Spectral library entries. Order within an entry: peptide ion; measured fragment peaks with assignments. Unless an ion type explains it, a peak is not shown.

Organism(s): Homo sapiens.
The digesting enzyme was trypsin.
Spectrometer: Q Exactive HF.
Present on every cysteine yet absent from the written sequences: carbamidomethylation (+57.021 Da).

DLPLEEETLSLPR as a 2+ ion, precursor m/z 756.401
<peaks>
(175.119, 524) y1
(183.149, 712) internal LP-CO
(201.124, 614) a2
(211.144, 469) internal LP
(215.139, 192) internal TL
(229.119, 151) b2
(272.172, 321) y2
(326.171, 169) b3
(340.188, 267) internal PLE
(385.256, 141) y3
(472.289, 238) y4
(633.346, 141) y11-H2O 2+
(642.348, 430) y11 2+
(686.422, 302) y6
(815.468, 330) y7
(944.503, 586) y8
(1073.548, 1000) y9
(1186.634, 409) y10
(1283.689, 382) y11
</peaks>
Assignment confidence: 0.99